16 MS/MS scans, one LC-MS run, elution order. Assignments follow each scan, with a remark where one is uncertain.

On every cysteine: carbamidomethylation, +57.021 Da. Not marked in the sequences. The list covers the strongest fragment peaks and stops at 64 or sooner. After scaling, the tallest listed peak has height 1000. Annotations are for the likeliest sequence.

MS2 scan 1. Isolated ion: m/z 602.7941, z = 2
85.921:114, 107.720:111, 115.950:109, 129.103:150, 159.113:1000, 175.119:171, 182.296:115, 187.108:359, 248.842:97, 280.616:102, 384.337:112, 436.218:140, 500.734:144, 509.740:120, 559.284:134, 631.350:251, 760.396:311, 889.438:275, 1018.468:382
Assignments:
175.119  y1
631.350  y5
760.396  y6
889.438  y7
1018.468  y8
509.740  y8^2
559.284  y9^2
187.108  b2
436.218  y7-18^2
500.734  y8-18^2
159.113  a2
ID: SVEEEAKQER
Est. probability: 0.99
Lower-ranked matches: nothing close
Theoretical neutral mass: 1203.5731 Da
Share of listed intensity explained: 78%
Observed mass: 1203.574 Da
Residues whose order the peaks leave open: A6-E9

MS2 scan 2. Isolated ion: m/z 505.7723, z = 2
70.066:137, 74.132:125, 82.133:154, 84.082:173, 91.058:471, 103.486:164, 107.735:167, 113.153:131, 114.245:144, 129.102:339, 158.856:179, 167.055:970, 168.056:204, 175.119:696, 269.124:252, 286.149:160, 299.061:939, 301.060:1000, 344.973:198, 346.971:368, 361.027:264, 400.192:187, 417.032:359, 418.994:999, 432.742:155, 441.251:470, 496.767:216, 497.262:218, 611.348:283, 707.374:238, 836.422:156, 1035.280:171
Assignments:
175.119  y1
611.348  y5
441.251  y7^2
286.149  b2
400.192  b3
707.374  b6
836.422  b7
269.124  b2-17
496.767  parent-18^2
497.262  parent-17^2
70.066  Imm-P
ID: ERNPPIER
Est. probability: 0.95
Lower-ranked matches: nothing close
Theoretical neutral mass: 1009.5305 Da
Share of listed intensity explained: 28%
Observed mass: 1009.530 Da
Residues whose order the peaks leave open: P4-I6

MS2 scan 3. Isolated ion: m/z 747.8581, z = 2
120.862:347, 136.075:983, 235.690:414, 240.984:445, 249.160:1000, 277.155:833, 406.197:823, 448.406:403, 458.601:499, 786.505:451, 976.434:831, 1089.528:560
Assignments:
976.434  y9
1089.528  y10
277.155  b2
406.197  b3
249.160  a2
136.075  Imm-Y
ID: IYEINEQGQSEGK
Est. probability: 0.90
Lower-ranked matches: nothing close
Theoretical neutral mass: 1493.6998 Da
Share of listed intensity explained: 66%
Observed mass: 1493.702 Da
Residues whose order the peaks leave open: I1-Y2, N5-K13

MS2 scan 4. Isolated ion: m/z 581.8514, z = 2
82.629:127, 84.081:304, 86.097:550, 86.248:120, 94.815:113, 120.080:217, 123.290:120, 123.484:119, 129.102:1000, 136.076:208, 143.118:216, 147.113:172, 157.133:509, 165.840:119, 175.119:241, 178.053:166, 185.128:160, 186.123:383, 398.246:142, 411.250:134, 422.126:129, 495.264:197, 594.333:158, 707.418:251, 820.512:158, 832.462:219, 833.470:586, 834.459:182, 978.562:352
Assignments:
147.113  y1
495.264  y5
594.333  y6
707.418  y7
820.512  y8
978.562  y10
185.128  b2
129.102  y1-18
157.133  a2
84.081  Imm-K-17
86.097  Imm-L/I
ID: AIGTLLVHGGPK
Est. probability: 0.99
Lower-ranked matches: nothing close
Theoretical neutral mass: 1161.6870 Da
Share of listed intensity explained: 52%
Observed mass: 1161.688 Da
Residues whose order the peaks leave open: A1-I2, G3-T4, H8-P11

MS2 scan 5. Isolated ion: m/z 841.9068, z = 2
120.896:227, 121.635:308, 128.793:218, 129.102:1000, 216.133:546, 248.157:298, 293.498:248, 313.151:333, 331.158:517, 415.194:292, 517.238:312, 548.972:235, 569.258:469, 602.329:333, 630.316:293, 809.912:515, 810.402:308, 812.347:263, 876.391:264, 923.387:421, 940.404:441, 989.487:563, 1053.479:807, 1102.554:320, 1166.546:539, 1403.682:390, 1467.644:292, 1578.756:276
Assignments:
1053.479  y8
216.133  b2
630.316  b5
129.102  y1-18
602.329  a5
ID: KSEERDEFESWIK
Est. probability: 0.60
Lower-ranked matches: another sequence or form (prob. 0.40)
Observed mass: 1681.799 Da

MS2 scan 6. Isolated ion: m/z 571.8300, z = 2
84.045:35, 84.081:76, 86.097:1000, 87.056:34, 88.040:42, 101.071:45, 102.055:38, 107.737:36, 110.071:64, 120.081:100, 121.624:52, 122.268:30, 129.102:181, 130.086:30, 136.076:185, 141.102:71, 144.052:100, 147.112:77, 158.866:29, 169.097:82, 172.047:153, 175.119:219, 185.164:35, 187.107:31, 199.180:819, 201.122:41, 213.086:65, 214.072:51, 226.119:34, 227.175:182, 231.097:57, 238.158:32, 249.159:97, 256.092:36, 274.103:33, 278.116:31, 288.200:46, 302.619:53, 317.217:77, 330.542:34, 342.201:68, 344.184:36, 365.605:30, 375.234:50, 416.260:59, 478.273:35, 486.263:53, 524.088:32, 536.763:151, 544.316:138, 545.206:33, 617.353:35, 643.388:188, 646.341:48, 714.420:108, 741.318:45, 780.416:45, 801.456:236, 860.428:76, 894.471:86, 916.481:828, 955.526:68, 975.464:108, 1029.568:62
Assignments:
175.119  y1
288.200  y2
416.260  y3
544.316  y4
643.388  y5
714.420  y6
801.456  y7
916.481  y8
1029.568  y9
227.175  b2
342.201  b3
199.180  a2
256.092  DSA-18 internal
274.103  DSA internal
84.045  Imm-Q-17
86.097  Imm-L/I
88.040  Imm-D
101.071  Imm-Q
ID: LIDSAVQQIR
Est. probability: 0.99
Lower-ranked matches: nothing close
Theoretical neutral mass: 1141.6455 Da
Share of listed intensity explained: 59%
Observed mass: 1141.645 Da
Residues whose order the peaks leave open: none

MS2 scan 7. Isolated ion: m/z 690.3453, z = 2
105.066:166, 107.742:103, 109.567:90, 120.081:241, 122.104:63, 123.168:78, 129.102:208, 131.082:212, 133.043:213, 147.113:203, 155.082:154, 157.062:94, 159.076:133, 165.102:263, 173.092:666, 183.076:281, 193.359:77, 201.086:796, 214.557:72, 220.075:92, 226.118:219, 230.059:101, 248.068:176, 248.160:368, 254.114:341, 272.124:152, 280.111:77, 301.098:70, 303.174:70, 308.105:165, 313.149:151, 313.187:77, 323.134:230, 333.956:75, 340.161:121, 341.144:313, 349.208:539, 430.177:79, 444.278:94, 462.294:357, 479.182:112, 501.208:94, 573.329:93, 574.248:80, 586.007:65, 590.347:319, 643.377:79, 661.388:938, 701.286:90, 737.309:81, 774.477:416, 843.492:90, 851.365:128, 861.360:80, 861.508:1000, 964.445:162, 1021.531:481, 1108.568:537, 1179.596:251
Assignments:
147.113  y1
248.160  y2
349.208  y3
462.294  y4
590.347  y5
661.388  y6
774.477  y7
861.508  y8
1021.531  y9
1108.568  y10
1179.596  y11
201.086  b2
272.124  b3
129.102  y1-18
444.278  y4-18
573.329  y5-17
643.377  y6-18
843.492  y8-18
183.076  b2-18
254.114  b3-18
341.144  b4-18
701.286  b7-18
173.092  a2
131.082  AS-28 internal
159.076  AS internal
220.075  SC-28 internal
230.059  SC-18 internal
248.068  SC internal
313.187  LAQ internal
133.043  Imm-C(cam)
ID: EAASCSLAQLTTK
Est. probability: 0.99
Lower-ranked matches: nothing close
Theoretical neutral mass: 1378.6762 Da
Share of listed intensity explained: 74%
Observed mass: 1378.676 Da
Residues whose order the peaks leave open: E1-A2

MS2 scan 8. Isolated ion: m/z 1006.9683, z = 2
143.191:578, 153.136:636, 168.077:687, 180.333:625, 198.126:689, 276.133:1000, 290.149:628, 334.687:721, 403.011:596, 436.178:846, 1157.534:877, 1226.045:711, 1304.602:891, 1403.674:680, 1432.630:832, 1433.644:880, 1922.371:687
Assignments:
436.178  y3
1157.534  y9
1304.602  y10
290.149  b3
ID: AAFQYQFDALREHCEK
Est. probability: 0.90
Lower-ranked matches: nothing close
Theoretical neutral mass: 2011.9210 Da
Share of listed intensity explained: 26%
Observed mass: 2011.922 Da
Residues whose order the peaks leave open: A1-F3, Q4-Q6, D8-H13, C14-K16

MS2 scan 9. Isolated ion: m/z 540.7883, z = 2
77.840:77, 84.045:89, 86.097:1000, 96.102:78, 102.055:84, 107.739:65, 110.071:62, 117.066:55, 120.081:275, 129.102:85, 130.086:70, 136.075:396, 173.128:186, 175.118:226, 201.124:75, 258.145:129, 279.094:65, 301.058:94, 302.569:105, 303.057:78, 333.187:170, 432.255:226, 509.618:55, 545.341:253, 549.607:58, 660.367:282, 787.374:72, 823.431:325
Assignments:
175.118  y1
333.187  y3
432.255  y4
545.341  y5
660.367  y6
823.431  y7
258.145  b3
117.066  a2
86.097  Imm-L/I
136.075  Imm-Y
ID: SGLYDLVSAR
Est. probability: 0.99
Lower-ranked matches: nothing close
Theoretical neutral mass: 1079.5611 Da
Share of listed intensity explained: 65%
Observed mass: 1079.562 Da
Residues whose order the peaks leave open: S1-L3, S8-A9

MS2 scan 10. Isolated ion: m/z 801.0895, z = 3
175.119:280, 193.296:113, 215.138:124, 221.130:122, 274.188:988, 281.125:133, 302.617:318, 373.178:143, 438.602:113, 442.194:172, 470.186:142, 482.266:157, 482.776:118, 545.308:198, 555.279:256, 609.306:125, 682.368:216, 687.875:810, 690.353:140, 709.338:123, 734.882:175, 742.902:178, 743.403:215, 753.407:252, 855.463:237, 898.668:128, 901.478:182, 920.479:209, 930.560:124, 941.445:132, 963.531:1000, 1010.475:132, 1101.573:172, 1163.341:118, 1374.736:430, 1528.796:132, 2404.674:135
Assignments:
175.119  y1
274.188  y2
545.308  y5
682.368  y6
753.407  y7
963.531  y9
482.266  y9^2
1374.736  y14
687.875  y14^2
901.478  y18^2
373.178  b4
742.902  y15-18^2
743.403  y15-17^2
470.186  b5-17
1010.475  b10-17
920.479  b19-17^2
ID: LGSDNLALDQPGGSLPIAHGVDVR
Est. probability: 0.90
Lower-ranked matches: nothing close
Theoretical neutral mass: 2400.2397 Da
Share of listed intensity explained: 63%
Observed mass: 2400.247 Da
Residues whose order the peaks leave open: L1-D4, N5-L6, A7-Q10, P11-L15, P16-I17, G20-D22

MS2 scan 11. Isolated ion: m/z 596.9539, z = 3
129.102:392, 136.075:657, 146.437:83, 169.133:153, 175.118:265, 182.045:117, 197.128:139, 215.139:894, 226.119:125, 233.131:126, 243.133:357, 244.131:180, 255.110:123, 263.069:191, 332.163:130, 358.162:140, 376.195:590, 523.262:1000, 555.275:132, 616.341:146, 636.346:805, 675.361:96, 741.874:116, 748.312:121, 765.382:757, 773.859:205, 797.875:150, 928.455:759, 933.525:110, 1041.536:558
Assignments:
175.118  y1
376.195  y3
523.262  y4
636.346  y5
765.382  y6
928.455  y7
1041.536  y8
773.859  y12^2
243.133  b2
358.162  b3
748.312  b6
215.139  a2
244.131  DK internal
263.069  DM(ox) internal
136.075  Imm-Y
ID: LEDM(ox)DKLYELFSNR
Est. probability: 0.99
Lower-ranked matches: nothing close
Theoretical neutral mass: 1787.8400 Da
Share of listed intensity explained: 78%
Observed mass: 1787.840 Da
Residues whose order the peaks leave open: L1-E2, M4-K6, S12-N13

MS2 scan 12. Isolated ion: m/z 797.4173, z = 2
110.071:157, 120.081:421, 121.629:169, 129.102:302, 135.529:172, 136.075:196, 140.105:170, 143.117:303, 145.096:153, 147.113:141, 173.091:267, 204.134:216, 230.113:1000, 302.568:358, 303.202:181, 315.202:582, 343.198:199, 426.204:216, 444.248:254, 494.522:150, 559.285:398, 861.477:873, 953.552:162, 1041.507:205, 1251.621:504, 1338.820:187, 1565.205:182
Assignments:
147.113  y1
204.134  y2
303.202  y3
861.477  y8
1251.621  y11
173.091  b2
230.113  b3
343.198  b4
129.102  y1-18
145.096  a2
315.202  a4
559.285  PSFQV internal
120.081  Imm-F
ID: TAGIFDQPSFQVVGK
Est. probability: 0.99
Lower-ranked matches: nothing close
Theoretical neutral mass: 1592.8199 Da
Share of listed intensity explained: 64%
Observed mass: 1592.820 Da
Residues whose order the peaks leave open: T1-A2, F5-Q7, P8-V12

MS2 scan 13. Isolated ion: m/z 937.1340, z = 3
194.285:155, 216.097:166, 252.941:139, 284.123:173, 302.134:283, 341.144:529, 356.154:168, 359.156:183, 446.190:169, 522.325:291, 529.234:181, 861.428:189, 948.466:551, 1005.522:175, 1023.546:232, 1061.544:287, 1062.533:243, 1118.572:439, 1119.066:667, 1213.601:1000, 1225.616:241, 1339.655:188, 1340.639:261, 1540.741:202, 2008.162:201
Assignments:
1213.601  y11
1118.572  y21^2
302.134  b3
359.156  b4
446.190  b5
1061.544  y20-17^2
284.123  b3-18
341.144  b4-18
216.097  SQ internal
522.325  PPTII internal
1119.066  y21^2 iso1
ID: (ac)-SATGSQPPTIISANQTPEEEANLNVAK
Est. probability: 0.60
Lower-ranked matches: another sequence or form (prob. 0.40)
Observed mass: 2808.380 Da

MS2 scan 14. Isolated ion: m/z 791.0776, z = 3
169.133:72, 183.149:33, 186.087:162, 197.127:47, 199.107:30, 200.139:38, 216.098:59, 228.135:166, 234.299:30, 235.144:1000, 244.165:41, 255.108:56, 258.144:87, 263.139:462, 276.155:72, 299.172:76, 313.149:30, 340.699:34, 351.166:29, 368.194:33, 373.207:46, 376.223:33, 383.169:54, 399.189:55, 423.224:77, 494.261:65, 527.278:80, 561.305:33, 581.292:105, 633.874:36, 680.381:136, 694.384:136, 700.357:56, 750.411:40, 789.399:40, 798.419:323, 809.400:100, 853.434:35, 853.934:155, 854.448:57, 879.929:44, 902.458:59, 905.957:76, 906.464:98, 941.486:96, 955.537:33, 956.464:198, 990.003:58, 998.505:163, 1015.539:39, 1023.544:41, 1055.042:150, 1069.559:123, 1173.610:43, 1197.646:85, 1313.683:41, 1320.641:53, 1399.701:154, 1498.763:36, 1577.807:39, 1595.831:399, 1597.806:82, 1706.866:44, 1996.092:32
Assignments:
276.155  y2
423.224  y3
494.261  y4
581.292  y5
694.384  y6
809.400  y7
956.464  y8
1069.559  y9
1197.646  y10
1399.701  y12
700.357  y12^2
1498.763  y13
1595.831  y14
798.419  y14^2
905.957  y16^2
941.486  y17^2
998.505  y18^2
1055.042  y19^2
263.139  b2
376.223  b3
561.305  b5
258.144  y2-18
1577.807  y14-18
789.399  y14-18^2
1706.866  y15-17
853.434  y15-18^2
853.934  y15-17^2
990.003  y18-17^2
235.144  a2
169.133  PV-28 internal
186.087  NA internal
197.127  PV internal
200.139  IN-28 internal
216.098  SQ internal
228.135  IN internal
299.172  INA internal
313.149  SQP internal
399.189  PVSD internal
527.278  PVSDK internal
906.464  y16^2 iso1
ID: YVINASQPVSDKIFDLSAFEK
Est. probability: 0.99
Lower-ranked matches: nothing close
Theoretical neutral mass: 2370.2107 Da
Share of listed intensity explained: 82%
Observed mass: 2370.211 Da
Residues whose order the peaks leave open: Y1-V2, S6-Q7, S10-D11, E20-K21

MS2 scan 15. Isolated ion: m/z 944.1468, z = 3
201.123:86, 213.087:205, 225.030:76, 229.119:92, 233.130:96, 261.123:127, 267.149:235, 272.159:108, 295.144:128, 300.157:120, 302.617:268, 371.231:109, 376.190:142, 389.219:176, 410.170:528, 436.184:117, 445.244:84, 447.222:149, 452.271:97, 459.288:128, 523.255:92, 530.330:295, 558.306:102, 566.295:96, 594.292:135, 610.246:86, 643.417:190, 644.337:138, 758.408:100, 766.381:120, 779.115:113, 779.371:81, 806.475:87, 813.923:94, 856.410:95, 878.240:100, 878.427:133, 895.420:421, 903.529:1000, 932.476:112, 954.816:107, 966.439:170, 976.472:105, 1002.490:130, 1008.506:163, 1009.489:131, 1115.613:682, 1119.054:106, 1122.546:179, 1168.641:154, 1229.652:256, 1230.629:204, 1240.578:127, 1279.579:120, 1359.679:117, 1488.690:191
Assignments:
459.288  y4
530.330  y5
643.417  y6
806.475  y7
903.529  y8
452.271  y8^2
1115.613  y10
558.306  y10^2
1229.652  y11
295.144  b2
410.170  b3
523.255  b4
594.292  b5
1230.629  b10
1359.679  b11
1488.690  b12
371.231  y3-17
267.149  a2
566.295  a5
201.123  DL-28 internal
213.087  PD internal
229.119  DL internal
233.130  PY-28 internal
261.123  PY internal
300.157  DLA internal
376.190  FDL internal
389.219  PYK internal
445.244  LAPY internal
447.222  FDLA internal
644.337  PYIAAQ internal
766.381  PYKTFE internal
ID: FFDLAPYKTFEEINPDPYIAAQLK
Est. probability: 0.99
Lower-ranked matches: nothing close
Theoretical neutral mass: 2829.4265 Da
Share of listed intensity explained: 65%
Observed mass: 2829.419 Da
Residues whose order the peaks leave open: P6-F10, P15-D16, A21-K24

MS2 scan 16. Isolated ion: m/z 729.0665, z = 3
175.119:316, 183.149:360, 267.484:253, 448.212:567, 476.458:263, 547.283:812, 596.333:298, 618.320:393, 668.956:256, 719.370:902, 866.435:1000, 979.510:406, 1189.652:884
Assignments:
175.119  y1
448.212  y4
547.283  y5
618.320  y6
719.370  y7
866.435  y8
979.510  y9
1189.652  y11
596.333  b7
ID: ASPVAGIAESLPLLFTAVSEGR
Est. probability: 0.90
Lower-ranked matches: nothing close
Theoretical neutral mass: 2184.1790 Da
Share of listed intensity explained: 83%
Observed mass: 2184.178 Da
Residues whose order the peaks leave open: A1-I7, A8-L11, P12-L13, S19-G21

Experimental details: Organism(s): Aspergillus brasiliensis CBS 101740. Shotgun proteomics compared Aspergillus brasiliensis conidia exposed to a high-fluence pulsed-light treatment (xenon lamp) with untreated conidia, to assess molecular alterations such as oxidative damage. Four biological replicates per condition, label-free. The sample: strain: CBS 101740; material: conidia; treatment: pulsed light; dose: 1.24 J/cm2. The protease used was trypsin. For these measurements the instrument was Q Exactive HF.